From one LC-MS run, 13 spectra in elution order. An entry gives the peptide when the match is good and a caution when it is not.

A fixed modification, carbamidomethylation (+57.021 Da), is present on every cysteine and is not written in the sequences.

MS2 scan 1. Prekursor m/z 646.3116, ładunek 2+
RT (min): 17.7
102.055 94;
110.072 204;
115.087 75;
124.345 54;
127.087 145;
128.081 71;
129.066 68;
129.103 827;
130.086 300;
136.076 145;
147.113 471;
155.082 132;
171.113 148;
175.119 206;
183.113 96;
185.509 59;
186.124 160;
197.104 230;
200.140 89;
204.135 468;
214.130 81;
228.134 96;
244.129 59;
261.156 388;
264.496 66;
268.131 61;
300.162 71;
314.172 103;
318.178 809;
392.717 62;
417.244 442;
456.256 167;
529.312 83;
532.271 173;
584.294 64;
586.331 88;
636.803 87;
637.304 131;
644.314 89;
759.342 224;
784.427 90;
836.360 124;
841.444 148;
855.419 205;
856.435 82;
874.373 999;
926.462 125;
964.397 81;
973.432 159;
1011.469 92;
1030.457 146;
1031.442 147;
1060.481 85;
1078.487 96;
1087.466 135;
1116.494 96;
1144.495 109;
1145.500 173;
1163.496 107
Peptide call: GRIEGMDDVGGGK as its M+1 isotope (99%)
Ions assigned: 102.055 immonium E, 129.103 y(1)-H2O, 130.086 y(1)-NH3, 147.113 y(1), 186.124 y(2)-H2O, 197.104 b(2)-NH3, 204.135 y(2), 214.130 b(2), 244.129 y(3)-NH3, 261.156 y(3), 318.178 y(4), 417.244 y(5), 456.256 b(4), 532.271 y(6), 636.803 prec-H2O 2+, 637.304 prec-NH3 2+, 644.314 b(6), 759.342 b(7), 874.373 b(8), 964.397 y(10), 973.432 b(9), 1030.457 b(10), 1060.481 y(11)-NH3, 1087.466 b(11), 1144.495 b(12), 1145.500 b(12) iso1

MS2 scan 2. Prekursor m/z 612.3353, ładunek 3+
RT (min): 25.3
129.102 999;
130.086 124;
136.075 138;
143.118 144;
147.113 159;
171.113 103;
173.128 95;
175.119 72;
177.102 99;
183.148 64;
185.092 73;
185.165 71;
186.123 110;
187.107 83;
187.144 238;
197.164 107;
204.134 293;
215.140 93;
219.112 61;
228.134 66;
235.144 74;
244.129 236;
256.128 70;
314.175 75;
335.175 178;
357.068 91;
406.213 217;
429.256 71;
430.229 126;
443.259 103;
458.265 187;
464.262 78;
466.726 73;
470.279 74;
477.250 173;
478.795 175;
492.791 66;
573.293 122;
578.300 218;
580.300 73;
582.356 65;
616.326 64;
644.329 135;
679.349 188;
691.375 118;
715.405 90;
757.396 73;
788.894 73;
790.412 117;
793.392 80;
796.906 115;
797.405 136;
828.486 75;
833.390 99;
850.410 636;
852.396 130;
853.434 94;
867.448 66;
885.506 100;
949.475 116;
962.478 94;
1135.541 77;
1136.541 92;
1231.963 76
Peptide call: KITDKLDAVGNTTAAMGK as its M+1 isotope (99%)
Ions assigned: 129.102 y(1)-H2O, 130.086 y(1)-NH3, 147.113 y(1), 186.123 y(2)-H2O, 187.107 y(2)-NH3, 204.134 y(2), 228.134 int. AVG, 244.129 int. TAA, 335.175 y(3), 406.213 y(4), 443.259 b(8) 2+, 458.265 b(4), 466.726 y(10)-NH3 2+, 477.250 y(5), 492.791 b(9) 2+, 578.300 y(6), 679.349 y(7), 793.392 y(8), 796.906 y(16) 2+, 797.405 y(16) 2+ iso1, 833.390 y(9)-NH3, 850.410 y(9), 853.434 y(17) 2+, 885.506 b(8), 949.475 y(10), 1135.541 y(12), 1136.541 y(12) iso1

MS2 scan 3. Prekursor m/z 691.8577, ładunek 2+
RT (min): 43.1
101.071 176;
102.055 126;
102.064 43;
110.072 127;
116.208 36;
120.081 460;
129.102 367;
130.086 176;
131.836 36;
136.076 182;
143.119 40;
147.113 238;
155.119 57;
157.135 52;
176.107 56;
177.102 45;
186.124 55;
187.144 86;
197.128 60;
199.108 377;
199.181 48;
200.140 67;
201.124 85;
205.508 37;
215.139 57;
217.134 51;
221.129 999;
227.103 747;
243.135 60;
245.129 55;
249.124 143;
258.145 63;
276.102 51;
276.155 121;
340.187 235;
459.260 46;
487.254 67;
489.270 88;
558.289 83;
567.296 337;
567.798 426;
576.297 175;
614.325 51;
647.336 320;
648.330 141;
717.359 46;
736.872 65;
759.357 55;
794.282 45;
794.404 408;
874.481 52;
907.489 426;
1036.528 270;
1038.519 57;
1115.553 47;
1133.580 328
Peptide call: TFPELFASNVEK as its M+1 isotope (99%)
Ions assigned: 102.055 immonium E, 120.081 immonium F, 129.102 y(1)-H2O, 130.086 y(1)-NH3, 147.113 y(1), 199.108 int. PE-CO, 215.139 int. EL-CO, 217.134 int. FP-CO, 221.129 a(2), 227.103 int. PE, 243.135 int. EL, 245.129 int. FP, 249.124 b(2), 258.145 y(2)-H2O, 276.155 y(2), 340.187 int. PEL, 487.254 int. FPEL, 489.270 y(4), 558.289 y(5)-H2O, 567.296 y(10) 2+, 567.798 y(10) 2+ iso1, 576.297 y(5), 647.336 y(6), 717.359 b(6)-H2O, 794.404 y(7), 907.489 y(8), 1036.528 y(9), 1133.580 y(10)

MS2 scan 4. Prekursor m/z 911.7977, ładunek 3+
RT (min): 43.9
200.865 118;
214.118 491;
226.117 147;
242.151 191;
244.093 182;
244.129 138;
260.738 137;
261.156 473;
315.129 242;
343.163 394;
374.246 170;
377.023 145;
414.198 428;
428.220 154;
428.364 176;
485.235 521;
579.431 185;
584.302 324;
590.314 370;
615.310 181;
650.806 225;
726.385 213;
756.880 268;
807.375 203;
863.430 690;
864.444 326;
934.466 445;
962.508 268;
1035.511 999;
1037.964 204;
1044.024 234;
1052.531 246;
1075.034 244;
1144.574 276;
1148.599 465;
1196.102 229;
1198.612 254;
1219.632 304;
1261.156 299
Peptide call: NVEAAVAAGDKTAANEALTACISEINK as its M+2 isotope (95%)
Ions assigned: 214.118 b(2), 242.151 int. AAV, 244.093 int. NE, 244.129 y(2)-NH3, 261.156 y(2), 315.129 int. ANE, 343.163 b(3), 374.246 y(3), 414.198 b(4), 485.235 b(5), 584.302 b(6), 590.314 y(5), 726.385 b(8), 756.880 b(16) 2+, 863.430 y(7), 934.466 y(8), 1035.511 y(9), 1148.599 y(10), 1198.612 b(13), 1219.632 y(11)

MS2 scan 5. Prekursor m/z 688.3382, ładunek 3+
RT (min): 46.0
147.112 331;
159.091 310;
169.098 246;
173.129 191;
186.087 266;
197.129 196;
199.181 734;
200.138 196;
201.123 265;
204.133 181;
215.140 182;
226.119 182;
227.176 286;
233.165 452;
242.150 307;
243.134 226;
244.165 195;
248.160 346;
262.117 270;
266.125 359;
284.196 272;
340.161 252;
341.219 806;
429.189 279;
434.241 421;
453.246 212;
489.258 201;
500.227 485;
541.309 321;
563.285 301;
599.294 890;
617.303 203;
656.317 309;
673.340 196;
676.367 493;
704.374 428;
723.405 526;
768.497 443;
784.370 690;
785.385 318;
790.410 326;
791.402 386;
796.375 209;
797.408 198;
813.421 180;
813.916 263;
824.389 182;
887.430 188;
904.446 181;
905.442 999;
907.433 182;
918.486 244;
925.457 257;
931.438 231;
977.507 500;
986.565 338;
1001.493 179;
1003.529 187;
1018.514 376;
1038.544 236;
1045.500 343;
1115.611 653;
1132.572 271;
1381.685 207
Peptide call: AGHYAVGQFNINN(+0.98)LEWTK (60%); or AGHYAVGQFNIN(+0.98)NLEWTK (40%)
The doubt is over which residue is modified.
Ions assigned, assuming the first: 147.112 y(1), 159.091 immonium W, 248.160 y(2), 266.125 b(3), 429.189 b(4), 434.241 y(3), 500.227 b(5), 563.285 y(4), 599.294 b(6), 656.317 b(7), 676.367 y(5), 784.370 b(8), 791.402 y(6), 887.430 y(7)-H2O, 905.442 y(7), 931.438 b(9), 1001.493 y(8)-NH3, 1018.514 y(8), 1045.500 b(10), 1132.572 y(9)

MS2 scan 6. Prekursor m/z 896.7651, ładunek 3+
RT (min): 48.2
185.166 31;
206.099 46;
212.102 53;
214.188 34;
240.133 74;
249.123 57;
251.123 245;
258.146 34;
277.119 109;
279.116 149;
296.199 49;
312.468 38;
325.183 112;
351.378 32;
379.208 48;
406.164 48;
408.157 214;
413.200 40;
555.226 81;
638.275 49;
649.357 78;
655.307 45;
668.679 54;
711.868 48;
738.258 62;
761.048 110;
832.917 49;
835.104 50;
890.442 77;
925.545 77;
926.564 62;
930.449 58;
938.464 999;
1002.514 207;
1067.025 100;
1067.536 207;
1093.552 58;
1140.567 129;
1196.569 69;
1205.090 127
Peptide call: MFEFEKPNIEISEISEDNRFGR as its M+1 isotope (90%)
Ions assigned: 212.102 int. PN, 240.133 int. EK-H2O, 249.123 int. FE-CO, 251.123 a(2), 258.146 int. EK, 277.119 int. FE, 279.116 b(2), 325.183 y(5) 2+, 379.208 y(3), 406.164 int. EFE, 408.157 b(3), 555.226 b(4), 649.357 y(5), 655.307 y(11) 2+, 832.917 y(14) 2+, 890.442 prec-H2O 3+, 938.464 y(16) 2+, 1002.514 y(17) 2+, 1067.025 y(18) 2+, 1067.536 y(18) 2+ iso1, 1093.552 y(9), 1140.567 y(19) 2+, 1196.569 y(20)-NH3 2+, 1205.090 y(20) 2+

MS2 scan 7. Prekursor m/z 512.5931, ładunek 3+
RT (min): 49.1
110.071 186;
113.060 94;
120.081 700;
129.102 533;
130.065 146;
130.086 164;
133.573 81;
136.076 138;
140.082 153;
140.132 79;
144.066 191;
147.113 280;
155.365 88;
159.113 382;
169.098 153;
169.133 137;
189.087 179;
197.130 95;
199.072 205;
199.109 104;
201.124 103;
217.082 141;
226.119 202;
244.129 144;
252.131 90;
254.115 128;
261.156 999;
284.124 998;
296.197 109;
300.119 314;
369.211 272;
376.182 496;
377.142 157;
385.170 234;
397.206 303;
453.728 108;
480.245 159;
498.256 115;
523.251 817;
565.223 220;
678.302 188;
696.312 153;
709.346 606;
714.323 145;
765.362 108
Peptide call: DTTPADIISVFN(+0.98)NK (98%)
Ions assigned: 120.081 immonium F, 129.102 y(1)-H2O, 130.086 y(1)-NH3, 147.113 y(1), 169.098 int. PA, 189.087 a(2), 199.072 b(2)-H2O, 199.109 int. TP, 201.124 int. IS, 217.082 b(2), 244.129 y(2)-NH3, 261.156 y(2), 284.124 int. PAD, 300.119 b(3)-H2O, 376.182 y(3), 377.142 int. FN(+0.98)N, 385.170 int. TPAD, 397.206 int. PADI, 523.251 y(4), 696.312 b(7)-H2O, 709.346 y(6), 714.323 b(7)

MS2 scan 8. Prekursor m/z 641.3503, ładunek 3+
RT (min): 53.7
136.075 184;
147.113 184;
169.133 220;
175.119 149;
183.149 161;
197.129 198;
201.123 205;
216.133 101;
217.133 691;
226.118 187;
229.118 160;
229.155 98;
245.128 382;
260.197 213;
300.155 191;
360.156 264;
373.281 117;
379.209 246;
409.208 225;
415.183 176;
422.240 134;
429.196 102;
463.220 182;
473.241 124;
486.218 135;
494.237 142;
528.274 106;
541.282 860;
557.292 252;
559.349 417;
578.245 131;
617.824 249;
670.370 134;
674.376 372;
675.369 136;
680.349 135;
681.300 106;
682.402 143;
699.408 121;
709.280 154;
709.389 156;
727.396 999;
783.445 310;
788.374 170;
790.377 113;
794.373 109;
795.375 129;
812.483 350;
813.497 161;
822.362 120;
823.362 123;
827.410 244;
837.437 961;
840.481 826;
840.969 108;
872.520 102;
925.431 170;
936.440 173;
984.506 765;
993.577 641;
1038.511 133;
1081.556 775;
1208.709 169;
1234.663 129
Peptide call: KLAEDLGIPFYDGELLK as its M+1 isotope (99%)
Ions assigned: 136.075 immonium Y, 147.113 y(1), 201.123 int. DL-CO, 217.133 int. PF-CO, 229.118 int. DL, 245.128 int. PF, 260.197 y(2), 300.155 int. GEL, 373.281 y(3), 415.183 int. EDLG, 429.196 int. LAED, 541.282 y(9) 2+, 557.292 b(5), 559.349 y(5), 617.824 y(11)-NH3 2+, 670.370 b(6), 674.376 y(6), 699.408 a(7), 709.280 int. PFYDGE, 709.389 b(7)-H2O, 727.396 b(7), 812.483 a(8), 837.437 y(7), 840.481 b(8), 984.506 y(8), 1081.556 y(9)

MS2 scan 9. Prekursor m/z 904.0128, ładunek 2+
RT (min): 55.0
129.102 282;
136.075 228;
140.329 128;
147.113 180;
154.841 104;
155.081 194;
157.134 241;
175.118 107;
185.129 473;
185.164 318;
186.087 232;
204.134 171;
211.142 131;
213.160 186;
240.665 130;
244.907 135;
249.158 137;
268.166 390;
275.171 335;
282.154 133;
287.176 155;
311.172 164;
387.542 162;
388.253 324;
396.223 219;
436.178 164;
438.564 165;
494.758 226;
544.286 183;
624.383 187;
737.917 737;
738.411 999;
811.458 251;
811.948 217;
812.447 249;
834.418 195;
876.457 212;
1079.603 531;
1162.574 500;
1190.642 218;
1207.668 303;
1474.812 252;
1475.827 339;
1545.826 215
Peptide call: AIFPGIQGGPLMHVIAGK as its M+1 isotope (99%)
Ions assigned: 129.102 y(1)-H2O, 147.113 y(1), 157.134 a(2), 185.129 b(2), 204.134 y(2), 268.166 int. PGI, 275.171 y(3), 388.253 y(4), 396.223 int. PGIQ, 624.383 y(6), 737.917 y(15) 2+, 738.411 y(15) 2+ iso1, 811.458 y(16) 2+, 1079.603 y(11), 1190.642 y(12)-NH3, 1207.668 y(12), 1474.812 y(15), 1475.827 y(15) iso1

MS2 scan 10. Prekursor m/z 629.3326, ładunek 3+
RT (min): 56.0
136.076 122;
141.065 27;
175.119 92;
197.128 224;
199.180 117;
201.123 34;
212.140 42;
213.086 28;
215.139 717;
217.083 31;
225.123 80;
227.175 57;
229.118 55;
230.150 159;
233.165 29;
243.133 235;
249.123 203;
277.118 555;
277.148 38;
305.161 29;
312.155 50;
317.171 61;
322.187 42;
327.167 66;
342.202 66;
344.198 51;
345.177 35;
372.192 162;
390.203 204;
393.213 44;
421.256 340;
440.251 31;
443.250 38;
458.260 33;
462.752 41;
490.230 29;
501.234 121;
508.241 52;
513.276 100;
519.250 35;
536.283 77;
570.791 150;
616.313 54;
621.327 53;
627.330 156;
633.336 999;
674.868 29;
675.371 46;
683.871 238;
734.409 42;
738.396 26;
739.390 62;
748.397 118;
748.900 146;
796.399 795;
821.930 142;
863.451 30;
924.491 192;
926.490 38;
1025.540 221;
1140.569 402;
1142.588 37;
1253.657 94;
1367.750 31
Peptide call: ELFELIDTKYPDVFR as its M+1 isotope (99%)
Ions assigned: 136.076 immonium Y, 175.119 y(1), 199.180 int. LI-CO, 201.123 int. ID-CO, 212.140 int. TK-H2O, 213.086 int. PD, 215.139 a(2), 217.083 int. DT, 225.123 b(2)-H2O, 227.175 int. LI, 229.118 int. ID, 230.150 int. TK, 243.133 b(2), 249.123 int. FE-CO, 277.118 int. FE, 305.161 y(2)-NH3, 312.155 int. PDV, 317.171 y(5) 2+, 322.187 y(2), 327.167 int. DTK-H2O, 342.202 int. LID, 345.177 int. DTK, 372.192 b(3)-H2O, 390.203 b(3), 393.213 int. TKY, 421.256 y(3), 443.250 int. LIDT, 458.260 int. IDTK, 462.752 y(7) 2+, 501.234 b(4)-H2O, 508.241 int. DTKY, 513.276 y(8) 2+, 519.250 b(4), 536.283 y(4), 570.791 y(9) 2+, 616.313 y(5)-NH3, 627.330 y(10) 2+, 633.336 y(5), 674.868 y(11)-H2O 2+, 675.371 y(11)-H2O 2+ iso1, 683.871 y(11) 2+, 739.390 y(12)-H2O 2+, 748.397 y(12) 2+, 748.900 y(12) 2+ iso1, 796.399 y(6), 821.930 y(13) 2+, 924.491 y(7), 1025.540 y(8), 1140.569 y(9), 1253.657 y(10)

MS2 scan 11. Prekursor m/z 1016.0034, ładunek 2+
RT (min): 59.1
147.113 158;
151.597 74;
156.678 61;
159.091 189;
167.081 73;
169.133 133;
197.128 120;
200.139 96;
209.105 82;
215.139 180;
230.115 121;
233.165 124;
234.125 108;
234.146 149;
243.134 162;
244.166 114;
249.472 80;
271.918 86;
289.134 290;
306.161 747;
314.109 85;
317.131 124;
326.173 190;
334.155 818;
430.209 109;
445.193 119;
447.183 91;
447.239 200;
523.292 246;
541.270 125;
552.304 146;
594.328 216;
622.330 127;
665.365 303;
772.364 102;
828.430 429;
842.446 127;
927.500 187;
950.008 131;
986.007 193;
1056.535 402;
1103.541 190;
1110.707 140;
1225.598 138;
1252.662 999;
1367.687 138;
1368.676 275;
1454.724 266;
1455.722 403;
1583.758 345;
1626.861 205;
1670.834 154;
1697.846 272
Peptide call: WFLESDPVEVYAAGATFK as its M+1 isotope (99%)
Ions assigned: 147.113 y(1), 159.091 immonium W, 169.133 int. PV-CO, 197.128 int. PV, 215.139 int. LE-CO, 230.115 int. GAT, 243.134 int. LE, 306.161 a(2), 326.173 int. PVE, 334.155 b(2), 445.193 int. LESD, 447.239 b(3), 523.292 y(5), 594.328 y(6), 665.365 y(7), 828.430 y(8), 927.500 y(9), 1056.535 y(10), 1252.662 y(12), 1367.687 y(13), 1454.724 y(14), 1455.722 y(14) iso1, 1583.758 y(15)

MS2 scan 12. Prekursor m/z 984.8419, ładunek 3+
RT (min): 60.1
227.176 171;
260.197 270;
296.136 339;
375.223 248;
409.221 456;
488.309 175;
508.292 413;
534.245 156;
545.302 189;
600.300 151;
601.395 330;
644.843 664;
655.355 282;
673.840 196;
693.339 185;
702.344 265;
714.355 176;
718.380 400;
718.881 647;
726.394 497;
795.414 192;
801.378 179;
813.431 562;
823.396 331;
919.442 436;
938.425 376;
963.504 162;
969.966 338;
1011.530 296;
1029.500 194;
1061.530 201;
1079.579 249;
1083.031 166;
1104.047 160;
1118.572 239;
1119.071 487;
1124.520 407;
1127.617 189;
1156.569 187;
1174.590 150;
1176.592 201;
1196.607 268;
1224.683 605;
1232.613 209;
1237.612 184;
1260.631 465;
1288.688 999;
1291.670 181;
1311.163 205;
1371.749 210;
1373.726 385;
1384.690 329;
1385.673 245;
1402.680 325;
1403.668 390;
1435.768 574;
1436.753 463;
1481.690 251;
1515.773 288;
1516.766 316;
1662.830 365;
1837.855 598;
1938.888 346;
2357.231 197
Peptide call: ASHLVFASPTYNGGIFPNM(+15.99)ETVLLDLK as its M+2 isotope (85%); or ASHLVFASPTYN(+0.98)GGIFPNM(+15.99)ETVLLDLK as its M+1 isotope (10%)
Deamidation and a 13C precursor both add about 1 Da.
Ions assigned, assuming the first: 227.176 int. LL, 260.197 y(2), 296.136 b(3), 375.223 y(3), 409.221 b(4), 488.309 y(4), 508.292 b(5), 601.395 y(5), 644.843 y(11) 2+, 655.355 b(6), 693.339 b(14)-NH3 2+, 718.380 y(12) 2+, 718.881 y(12) 2+ iso1, 726.394 b(7), 795.414 b(8)-H2O, 813.431 b(8), 823.396 b(16)-NH3 2+, 1011.530 b(10), 1104.047 y(20)-H2O 2+, 1156.569 b(11)-H2O, 1174.590 b(11), 1224.683 y(11)-CH4SO, 1288.688 y(11), 1371.749 y(12)-CH4SO, 1402.680 b(14), 1435.768 y(12), 1515.773 b(15), 1516.766 b(15) iso1, 1662.830 b(16)

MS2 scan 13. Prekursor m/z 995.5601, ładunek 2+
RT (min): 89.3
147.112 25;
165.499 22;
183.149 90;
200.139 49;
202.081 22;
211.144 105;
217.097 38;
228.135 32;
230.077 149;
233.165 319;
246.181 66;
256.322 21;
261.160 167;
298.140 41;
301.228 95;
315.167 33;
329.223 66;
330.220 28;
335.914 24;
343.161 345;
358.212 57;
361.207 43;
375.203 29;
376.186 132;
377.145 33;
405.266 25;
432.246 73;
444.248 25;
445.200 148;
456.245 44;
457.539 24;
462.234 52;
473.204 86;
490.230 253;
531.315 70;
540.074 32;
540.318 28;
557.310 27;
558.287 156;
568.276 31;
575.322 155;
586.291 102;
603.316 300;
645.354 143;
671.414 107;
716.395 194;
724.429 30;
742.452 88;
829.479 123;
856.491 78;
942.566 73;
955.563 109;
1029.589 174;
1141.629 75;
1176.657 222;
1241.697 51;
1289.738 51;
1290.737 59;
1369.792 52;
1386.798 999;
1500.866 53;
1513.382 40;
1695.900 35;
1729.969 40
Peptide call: FIDNLPIFSLLANVADVK as its M+1 isotope (99%)
Ions assigned: 147.112 y(1), 183.149 int. LP-CO, 200.139 int. NL-CO, 202.081 int. DN-CO, 211.144 int. LP, 228.135 int. NL, 230.077 int. DN, 233.165 a(2), 246.181 y(2), 261.160 b(2), 343.161 int. IDN, 358.212 int. PIF, 361.207 y(3), 376.186 b(3), 432.246 y(4), 456.245 int. IDNL, 462.234 a(4), 473.204 b(4)-NH3, 490.230 b(4), 531.315 y(5), 575.322 a(5), 586.291 b(5)-NH3, 603.316 b(5), 645.354 y(6), 671.414 int. PIFSLL, 716.395 y(7), 829.479 y(8), 942.566 y(9), 1029.589 y(10), 1176.657 y(11), 1289.738 y(12), 1290.737 y(12) iso1, 1369.792 y(13)-NH3, 1386.798 y(13)

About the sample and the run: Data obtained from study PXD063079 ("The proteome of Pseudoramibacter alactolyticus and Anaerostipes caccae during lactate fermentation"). Organisms in this study: Anaerostipes caccae and Pseudoramibacter alactolyticus. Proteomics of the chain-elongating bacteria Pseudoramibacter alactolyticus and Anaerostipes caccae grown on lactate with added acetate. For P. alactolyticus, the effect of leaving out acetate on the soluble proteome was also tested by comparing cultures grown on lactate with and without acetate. enzyme=trypsin. The instrument in this experiment was Q Exactive; ions were fragmented by HCD.